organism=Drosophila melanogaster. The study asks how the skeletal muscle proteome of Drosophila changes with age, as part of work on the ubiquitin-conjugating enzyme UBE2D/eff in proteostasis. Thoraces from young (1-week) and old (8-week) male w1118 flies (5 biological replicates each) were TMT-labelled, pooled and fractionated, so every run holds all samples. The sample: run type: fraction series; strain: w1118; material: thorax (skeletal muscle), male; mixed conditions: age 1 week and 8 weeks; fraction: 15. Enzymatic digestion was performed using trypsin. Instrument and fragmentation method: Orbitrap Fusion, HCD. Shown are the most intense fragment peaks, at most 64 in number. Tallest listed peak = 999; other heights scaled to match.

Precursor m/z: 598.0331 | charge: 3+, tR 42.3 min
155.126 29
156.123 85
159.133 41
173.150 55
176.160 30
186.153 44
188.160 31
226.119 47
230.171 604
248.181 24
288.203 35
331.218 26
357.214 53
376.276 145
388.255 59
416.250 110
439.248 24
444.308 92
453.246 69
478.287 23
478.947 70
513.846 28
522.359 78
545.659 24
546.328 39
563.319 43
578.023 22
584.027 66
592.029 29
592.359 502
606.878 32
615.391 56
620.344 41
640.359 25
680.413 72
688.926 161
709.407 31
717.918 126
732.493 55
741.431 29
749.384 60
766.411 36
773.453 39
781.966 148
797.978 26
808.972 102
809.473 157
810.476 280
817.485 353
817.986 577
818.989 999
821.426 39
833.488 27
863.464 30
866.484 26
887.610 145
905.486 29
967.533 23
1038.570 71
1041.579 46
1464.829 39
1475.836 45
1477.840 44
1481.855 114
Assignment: [TMT6plex]-WFGERPGK[TMT6plex]K[TMT6plex] (99%)
Elemental formula: C76[13C]12H137N18[15N]3O18; Theoretical neutral mass: 1791.0764 Da; Error: +0.6 ppm; Explained intensity: 36%; Bond coverage: 6 of 8; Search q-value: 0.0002; Order taken from the database: P6-K8
Ions assigned:
cleaved tag	230.17
p-NH3 3+	592.36
y8 2+	688.93
y1	376.28
y4	887.61
b1	416.25
y4 2+	444.31
y5 2+	522.36
y8-NH3 2+	680.41
b5 2+	453.25
b4	749.38
a1	388.26
y7 2+	615.39
b2	563.32
b3	620.34
y7-NH3 2+	606.88
b5	905.49
p-H2O 3+	592.03
y5-NH3 2+	513.85